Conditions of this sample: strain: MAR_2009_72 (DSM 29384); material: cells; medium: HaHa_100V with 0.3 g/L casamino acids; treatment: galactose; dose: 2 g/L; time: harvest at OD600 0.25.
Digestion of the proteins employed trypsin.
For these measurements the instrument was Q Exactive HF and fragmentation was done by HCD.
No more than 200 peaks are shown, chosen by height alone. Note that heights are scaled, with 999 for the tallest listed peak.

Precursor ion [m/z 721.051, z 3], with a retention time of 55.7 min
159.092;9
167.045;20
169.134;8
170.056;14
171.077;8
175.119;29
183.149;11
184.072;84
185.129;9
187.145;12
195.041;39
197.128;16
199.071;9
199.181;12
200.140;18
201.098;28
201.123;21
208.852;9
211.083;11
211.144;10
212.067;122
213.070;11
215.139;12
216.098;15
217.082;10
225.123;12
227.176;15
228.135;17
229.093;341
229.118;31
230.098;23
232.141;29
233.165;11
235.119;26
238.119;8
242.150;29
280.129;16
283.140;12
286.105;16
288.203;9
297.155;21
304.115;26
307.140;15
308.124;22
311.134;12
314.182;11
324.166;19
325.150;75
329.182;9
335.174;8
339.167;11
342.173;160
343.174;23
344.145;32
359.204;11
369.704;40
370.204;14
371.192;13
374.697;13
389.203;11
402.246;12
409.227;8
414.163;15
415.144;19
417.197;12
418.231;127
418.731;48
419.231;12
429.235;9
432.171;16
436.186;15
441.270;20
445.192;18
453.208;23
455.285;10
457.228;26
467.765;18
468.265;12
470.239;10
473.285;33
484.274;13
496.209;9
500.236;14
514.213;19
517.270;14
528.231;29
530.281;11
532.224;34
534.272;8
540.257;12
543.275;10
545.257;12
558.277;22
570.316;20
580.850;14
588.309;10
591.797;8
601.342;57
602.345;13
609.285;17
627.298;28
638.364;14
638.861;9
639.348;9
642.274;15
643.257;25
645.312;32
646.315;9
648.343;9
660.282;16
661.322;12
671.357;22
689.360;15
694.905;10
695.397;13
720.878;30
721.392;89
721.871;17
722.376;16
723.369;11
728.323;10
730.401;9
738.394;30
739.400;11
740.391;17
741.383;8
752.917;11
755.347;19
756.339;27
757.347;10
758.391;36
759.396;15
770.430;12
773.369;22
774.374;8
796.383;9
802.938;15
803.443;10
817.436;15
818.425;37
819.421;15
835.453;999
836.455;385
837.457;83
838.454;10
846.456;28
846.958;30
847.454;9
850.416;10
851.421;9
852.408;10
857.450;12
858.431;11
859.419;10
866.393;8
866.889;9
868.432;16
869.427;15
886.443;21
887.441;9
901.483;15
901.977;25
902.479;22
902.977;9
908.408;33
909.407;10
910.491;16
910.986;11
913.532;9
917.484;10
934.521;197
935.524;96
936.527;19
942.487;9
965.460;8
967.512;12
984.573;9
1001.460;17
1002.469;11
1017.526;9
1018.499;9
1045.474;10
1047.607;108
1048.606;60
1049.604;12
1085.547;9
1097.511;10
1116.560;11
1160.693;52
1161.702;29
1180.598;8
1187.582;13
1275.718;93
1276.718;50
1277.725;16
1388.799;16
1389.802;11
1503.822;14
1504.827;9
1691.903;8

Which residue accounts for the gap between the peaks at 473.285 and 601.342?
Delta = 128.057; match: glutamine (Q) (residue mass 128.059).

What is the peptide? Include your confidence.
NNLQSTDIDLLVPHQANLR
Probability correct: 99%
Competing matches: none

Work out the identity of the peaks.
175.119 y1, 288.203 y2, 402.246 y3, 473.285 y4, 601.342 y5, 738.394 y6, 369.704 y6++, 835.453 y7, 418.231 y7++, 934.521 y8, 467.765 y8++, 1047.607 y9, 1160.693 y10, 580.850 y10++, 1275.718 y11, 638.364 y11++, 1388.799 y12, 694.905 y12++, 1503.822 y13, 802.938 y14++, 1691.903 y15, 846.456 y15++, 910.491 y16++, 229.093 b2, 342.173 b3, 470.239 b4, 1001.460 b9, 818.425 y7-NH3, 901.483 y16-H2O++, 901.977 y16-NH3++, 211.083 b2-H2O, 212.067 b2-NH3, 324.166 b3-H2O, 325.150 b3-NH3, 453.208 b4-NH3, 1097.511 b10-NH3, 201.098 a2, 314.182 a3, 169.134 VP-CO internal, 197.128 VP internal, 199.071 TD-H2O internal, 199.181 LL-CO internal, 200.140 NL-CO internal, 201.123 DI-CO internal, 216.098 QS internal, 217.082 TD internal, 227.176 LL internal, 228.135 NL internal, 229.118 DI internal, 235.119 PH internal, 242.150 LQ internal, 286.105 STD-H2O internal, 304.115 STD internal, 329.182 LQS internal, 344.145 DID internal, 417.197 STDI internal, 432.171 QSTD internal, 441.270 DLLV internal, 445.192 TDID internal, 455.285 IDLL internal, 457.228 DIDL internal, 213.070 b2-NH3 isotope, 230.098 b2 isotope, 343.174 b3 isotope, 370.204 y6++ isotope, 418.731 y7++ isotope, 419.231 y7++ 2nd isotope, 468.265 y8++ isotope, 602.345 y5 isotope, 638.861 y11++ isotope, 739.400 y6 isotope, 803.443 y14++ isotope, 819.421 y7-NH3 isotope, 836.455 y7 isotope, 837.457 y7 2nd isotope, 838.454 y7 3rd isotope, 846.958 y15++ isotope, 847.454 y15++ 2nd isotope, 902.479 y16-NH3++ isotope, 902.977 y16-NH3++ 2nd isotope, 910.986 y16++ isotope, 935.524 y8 isotope, 936.527 y8 2nd isotope, 1002.469 b9 isotope, 1048.606 y9 isotope, 1049.604 y9 2nd isotope, 1161.702 y10 isotope, 1276.718 y11 isotope, 1277.725 y11 2nd isotope, 1389.802 y12 isotope, 1504.827 y13 isotope

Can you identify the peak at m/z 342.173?
That peak, m/z 342.173, is b3: the first 3 residues (NNL), charge 1+.